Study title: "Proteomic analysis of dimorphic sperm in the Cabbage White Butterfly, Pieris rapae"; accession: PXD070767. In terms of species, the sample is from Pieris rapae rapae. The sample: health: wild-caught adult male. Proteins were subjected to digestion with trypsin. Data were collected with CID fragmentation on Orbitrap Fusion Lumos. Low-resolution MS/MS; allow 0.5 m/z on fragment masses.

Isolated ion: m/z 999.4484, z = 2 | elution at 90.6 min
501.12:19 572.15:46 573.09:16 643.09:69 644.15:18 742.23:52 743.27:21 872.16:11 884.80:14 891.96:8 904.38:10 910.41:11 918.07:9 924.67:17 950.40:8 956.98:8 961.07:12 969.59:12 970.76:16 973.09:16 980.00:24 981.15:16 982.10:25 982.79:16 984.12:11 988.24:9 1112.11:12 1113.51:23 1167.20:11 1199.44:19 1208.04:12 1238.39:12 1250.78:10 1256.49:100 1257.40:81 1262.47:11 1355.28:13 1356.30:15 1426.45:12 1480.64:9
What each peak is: y10 = 1199.44, y11 = 1256.49, y13 = 1426.45, b4 = 501.12, b5 = 572.15, b6 = 643.09, b7 = 742.23, b12 = 1262.47, y14-NH3 = 1480.64, b5 iso1 = 573.09, b6 iso1 = 644.15, b7 iso1 = 743.27, y11 iso1 = 1257.40
Likeliest peptide: [Gln->pyro-Glu]-QNFQAAVGSDNFDTEMLK, probability 90%
Modified residues: cyclisation to pyroglutamate on the N-terminus
Formula: C86H128N22O31S
Monoisotopic mass: 1996.8837 Da
Precursor mass error: -0.7 ppm
Bonds covered: 6 of 17
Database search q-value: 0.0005
From protein: Uncharacterized protein (PIBRA_LOCUS5245, A0A9P0TDL4)
Neutral mass: 1996.882 Da
Stretches of unproven order: Q1-Q4, S9-F12, D13-K18